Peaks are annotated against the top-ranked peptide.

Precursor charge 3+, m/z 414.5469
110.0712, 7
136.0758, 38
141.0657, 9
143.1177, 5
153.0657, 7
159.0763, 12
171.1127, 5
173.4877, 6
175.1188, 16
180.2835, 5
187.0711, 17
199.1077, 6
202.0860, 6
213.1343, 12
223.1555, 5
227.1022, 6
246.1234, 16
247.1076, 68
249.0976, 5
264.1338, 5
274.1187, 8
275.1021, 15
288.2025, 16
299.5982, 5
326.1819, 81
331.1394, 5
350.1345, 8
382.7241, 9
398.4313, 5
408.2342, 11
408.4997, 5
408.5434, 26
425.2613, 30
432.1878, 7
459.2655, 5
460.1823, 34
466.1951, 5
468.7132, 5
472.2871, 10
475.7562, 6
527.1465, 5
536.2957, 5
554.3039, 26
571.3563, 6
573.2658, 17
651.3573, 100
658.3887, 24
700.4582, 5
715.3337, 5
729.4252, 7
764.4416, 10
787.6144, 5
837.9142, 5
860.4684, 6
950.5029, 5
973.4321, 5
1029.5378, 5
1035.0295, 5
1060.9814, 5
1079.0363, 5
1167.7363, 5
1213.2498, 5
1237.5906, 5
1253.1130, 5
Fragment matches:
y1 +R: 175.1188
y2 +I: 288.2025
y3 +H: 425.2613
y3++: 213.1343
y4 +E: 554.3039
y5 +P: 651.3573
y5++: 326.1819
y6 +L: 764.4416
y6++: 382.7241
y8 +GE: 950.5029
y8++: 475.7562
y3-NH3: 408.2342
y4-H2O: 536.2957
b2-H2O: 274.1187
b2-NH3: 275.1021
b3-H2O: 331.1394
b4-H2O: 460.1823
b5-H2O: 573.2658
b8-H2O++: 468.7132
a2: 264.1338
precursor-H2O+++: 408.5434
internal-GE-CO: 159.0763
internal-GE: 187.0711
internal-PE-CO: 199.1077
internal-PE: 227.1022
internal-YGE: 350.1345
H immonium: 110.0712
Y immonium: 136.0758
Peptide candidates:
1. QYGELPEHIR | almost certain
Mods: none
Molecular formula: C55H84N16O17
Theoretical neutral mass: 1240.6200 Da
Precursor error: -0.9 ppm
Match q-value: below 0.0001
Source protein: Uncharacterized protein (CHLRE_02g103550v5, A8I4H4)
Organism: Chlamydomonas reinhardtii
Neutral mass: 1240.619 Da
Residues the ladder does not order: Q1-Y2, G3-E4

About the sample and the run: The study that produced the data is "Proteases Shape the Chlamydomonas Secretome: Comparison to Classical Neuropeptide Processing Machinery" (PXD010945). Taxonomy: Chlamydomonas reinhardtii. Sample conditions: material: soluble secretome of mating gametes; extract: SDS-PAGE gel slice, tryptic digest. The protein sample was treated with trypsin for digestion. Which instrument? Orbitrap Fusion.